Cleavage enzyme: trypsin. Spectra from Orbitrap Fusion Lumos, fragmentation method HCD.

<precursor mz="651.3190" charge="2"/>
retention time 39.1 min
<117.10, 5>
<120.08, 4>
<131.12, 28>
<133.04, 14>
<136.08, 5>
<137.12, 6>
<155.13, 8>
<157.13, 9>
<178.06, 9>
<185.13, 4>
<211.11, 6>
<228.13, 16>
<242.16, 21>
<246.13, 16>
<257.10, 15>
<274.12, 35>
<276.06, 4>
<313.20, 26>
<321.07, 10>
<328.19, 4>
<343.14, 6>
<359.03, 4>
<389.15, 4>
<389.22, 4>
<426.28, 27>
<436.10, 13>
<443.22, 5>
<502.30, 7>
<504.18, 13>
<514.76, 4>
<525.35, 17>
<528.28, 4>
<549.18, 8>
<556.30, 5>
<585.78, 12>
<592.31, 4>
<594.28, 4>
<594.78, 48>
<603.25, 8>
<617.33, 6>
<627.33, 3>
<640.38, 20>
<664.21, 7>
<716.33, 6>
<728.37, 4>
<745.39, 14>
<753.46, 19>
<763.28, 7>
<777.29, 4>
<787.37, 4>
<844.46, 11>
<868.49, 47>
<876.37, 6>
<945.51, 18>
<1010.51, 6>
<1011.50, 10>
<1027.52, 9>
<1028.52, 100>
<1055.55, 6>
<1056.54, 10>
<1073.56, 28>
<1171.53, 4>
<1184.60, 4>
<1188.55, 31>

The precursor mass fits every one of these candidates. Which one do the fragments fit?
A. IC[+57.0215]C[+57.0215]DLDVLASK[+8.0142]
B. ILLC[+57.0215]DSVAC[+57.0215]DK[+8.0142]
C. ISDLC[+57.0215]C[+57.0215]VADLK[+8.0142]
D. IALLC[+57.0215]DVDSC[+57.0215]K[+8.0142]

A, peptide IC[+57.0215]C[+57.0215]DLDVLASK[+8.0142]. How many b and y ions does each candidate match? 16 for A, 3 for B, 3 for C and 4 for D.

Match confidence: 0.99
Fragment matches:
133.04  imm. C(cam)
137.12  y1-H2O
155.13  y1
157.13  internal LA-CO
185.13  internal LA
242.16  y2
246.13  a2
274.12  b2
276.06  internal C[+57.0215]D
313.20  y3
321.07  internal C[+57.0215]C[+57.0215]
328.19  internal LDV
389.15  internal C[+57.0215]DL
426.28  y4
436.10  internal C[+57.0215]C[+57.0215]D
443.22  internal DLDV
504.18  internal C[+57.0215]DLD
514.76  y9(2+)
525.35  y5
549.18  b4
585.78  y10-H2O(2+)
594.78  y10(2+)
640.38  y6
753.46  y7
777.29  b6
868.49  y8
876.37  b7
1010.51  y9-H2O
1011.50  y9-NH3
1028.52  y9
1171.53  y10-NH3
1188.55  y10